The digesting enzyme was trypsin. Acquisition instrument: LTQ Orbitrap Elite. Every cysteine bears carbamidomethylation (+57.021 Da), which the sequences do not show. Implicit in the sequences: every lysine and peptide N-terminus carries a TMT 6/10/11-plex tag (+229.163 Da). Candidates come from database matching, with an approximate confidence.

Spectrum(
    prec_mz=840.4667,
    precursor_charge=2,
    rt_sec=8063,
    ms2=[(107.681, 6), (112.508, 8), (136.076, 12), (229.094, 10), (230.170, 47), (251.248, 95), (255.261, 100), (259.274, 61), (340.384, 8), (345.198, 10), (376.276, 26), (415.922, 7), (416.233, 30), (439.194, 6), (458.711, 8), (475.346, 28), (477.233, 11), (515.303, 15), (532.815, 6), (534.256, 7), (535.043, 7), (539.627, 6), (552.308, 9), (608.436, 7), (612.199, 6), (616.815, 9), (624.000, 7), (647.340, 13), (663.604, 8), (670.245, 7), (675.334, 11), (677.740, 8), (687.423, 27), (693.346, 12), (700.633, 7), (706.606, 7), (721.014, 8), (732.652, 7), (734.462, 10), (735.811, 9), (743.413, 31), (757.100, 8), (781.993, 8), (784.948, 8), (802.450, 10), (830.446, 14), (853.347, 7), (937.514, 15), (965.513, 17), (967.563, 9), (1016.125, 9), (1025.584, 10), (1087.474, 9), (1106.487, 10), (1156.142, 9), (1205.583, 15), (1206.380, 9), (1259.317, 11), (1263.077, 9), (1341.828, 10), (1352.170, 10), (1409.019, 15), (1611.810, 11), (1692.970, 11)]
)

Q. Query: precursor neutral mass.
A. M = (m/z − 1.00728) × 2 = 1678.919 Da.

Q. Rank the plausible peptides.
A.
#1 ADVLDSYPDVK (99%)

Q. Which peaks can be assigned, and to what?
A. y1 at 376.28 | y2 at 475.35 | y4 at 687.42 | y6 at 937.51 | b2 at 416.23 | b3 at 515.30 | b5 at 743.41 | b6 at 830.45 | b9 at 1205.58 | a6 at 802.45 | imm. Y at 136.08 | cleaved tag at 230.17

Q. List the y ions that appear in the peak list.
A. y1, y2, y4 and y6.

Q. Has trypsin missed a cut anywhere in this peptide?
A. No site was missed.